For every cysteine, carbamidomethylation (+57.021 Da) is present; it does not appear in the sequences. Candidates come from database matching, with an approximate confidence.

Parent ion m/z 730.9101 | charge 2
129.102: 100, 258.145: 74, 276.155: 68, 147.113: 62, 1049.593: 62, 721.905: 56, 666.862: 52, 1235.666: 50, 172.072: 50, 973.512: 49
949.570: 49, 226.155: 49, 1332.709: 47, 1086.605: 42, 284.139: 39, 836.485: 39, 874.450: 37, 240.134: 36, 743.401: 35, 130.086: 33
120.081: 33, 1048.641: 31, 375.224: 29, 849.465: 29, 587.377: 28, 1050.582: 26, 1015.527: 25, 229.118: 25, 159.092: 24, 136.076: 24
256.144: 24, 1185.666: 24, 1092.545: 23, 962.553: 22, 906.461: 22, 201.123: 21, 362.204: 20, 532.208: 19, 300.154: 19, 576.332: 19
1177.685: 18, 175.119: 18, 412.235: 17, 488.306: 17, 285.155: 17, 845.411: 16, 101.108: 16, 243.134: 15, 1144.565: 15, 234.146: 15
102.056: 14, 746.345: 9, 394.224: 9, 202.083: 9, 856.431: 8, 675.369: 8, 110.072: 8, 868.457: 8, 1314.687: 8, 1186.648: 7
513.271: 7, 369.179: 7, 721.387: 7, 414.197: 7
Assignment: KPWSLFDVLVEK
Confidence: 99%
Mods: none
Chemical formula: C71H109N15O18
Calculated mass: 1459.8075 Da
Error: -1.3 ppm
Bonds covered: 10 of 11
From protein: SRSF protein kinase 2 (SRPK2, P78362)
Residues: 637-648
Organism: Homo sapiens
Measured neutral mass: 1459.806 Da
Order not fixed by the main ion series: F6-D7
Ion assignments:
  101.108 a(1)
  102.056 imm(E)
  120.081 imm(F)
  129.102 y(1)-18
  130.086 y(1)-17
  147.113 y(1)
  159.092 imm(W)
  201.123 internal SL
  226.155 b(2)
  229.118 internal VE
  256.144 internal PW-28
  258.145 y(2)-18
  276.155 y(2)
  284.139 internal PW
  375.224 y(3)
  394.224 b(3)-18
  412.235 b(3)
  488.306 y(4)
  587.377 y(5)
  666.862 y(11)(2+)
  721.905 prec-18(2+)
  746.345 internal PWSLFD
  849.465 y(7)
  856.431 b(7)-18
  874.450 b(7)
  962.553 y(8)
  973.512 b(8)
  1049.593 y(9)
  1086.605 b(9)
  1185.666 b(10)
  1235.666 y(10)
  1332.709 y(11)
Probably co-isolated: GNLEVLLFTIQSK, charge 2, m/z 731.42; its peaks: b(2) 172.072, y(2) 234.146, b(3) 285.155, y(3) 362.204, b(4) 414.197, y(5) 576.332, y(7) 836.485, y(8) 949.570, y(9) 1048.641, y(10) 1177.685

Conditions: Sampled organism(s): Homo sapiens. Sample details: run type: fraction series; strain: MHCC97H; material: cells; health: hepatocellular carcinoma; method: Q Exactive, data-dependent LC-MS/MS; fraction: fraction 18. The technique used to fragment the peptides was HCD.